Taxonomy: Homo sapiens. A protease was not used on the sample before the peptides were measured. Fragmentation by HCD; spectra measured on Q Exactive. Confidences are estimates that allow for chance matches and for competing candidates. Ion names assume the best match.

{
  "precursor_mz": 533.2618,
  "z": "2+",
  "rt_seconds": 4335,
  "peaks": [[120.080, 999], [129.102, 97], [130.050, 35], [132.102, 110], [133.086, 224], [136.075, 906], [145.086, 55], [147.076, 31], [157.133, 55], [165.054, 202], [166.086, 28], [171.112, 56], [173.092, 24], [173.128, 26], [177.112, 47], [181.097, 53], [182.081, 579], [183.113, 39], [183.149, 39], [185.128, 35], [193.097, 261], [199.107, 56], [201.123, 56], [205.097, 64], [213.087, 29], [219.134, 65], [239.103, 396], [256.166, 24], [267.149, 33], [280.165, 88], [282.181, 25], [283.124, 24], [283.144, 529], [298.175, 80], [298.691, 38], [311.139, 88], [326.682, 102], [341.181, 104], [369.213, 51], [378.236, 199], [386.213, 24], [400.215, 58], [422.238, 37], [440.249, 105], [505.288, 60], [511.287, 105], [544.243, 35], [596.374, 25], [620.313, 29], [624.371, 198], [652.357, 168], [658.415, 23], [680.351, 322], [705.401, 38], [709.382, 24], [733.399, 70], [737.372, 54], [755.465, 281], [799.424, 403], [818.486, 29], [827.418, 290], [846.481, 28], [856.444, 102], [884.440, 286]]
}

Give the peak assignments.
120.080 -> immonium F, 136.075 -> immonium Y, 173.092 -> b2+, 182.081 -> y1+, 205.097 -> int GF, 239.103 -> y2+, 386.213 -> b4+, 652.357 -> a6+, 680.351 -> b6+, 799.424 -> a7+, 827.418 -> b7+, 856.444 -> a8+, 884.440 -> b8+

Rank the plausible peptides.
ATRGFFFGY [0.99]

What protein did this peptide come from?
UDP-galactose translocator (SLC35A2, P78381), residues 259 to 267.

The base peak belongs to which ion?
m/z 120.080: immonium F, the immonium ion of phenylalanine.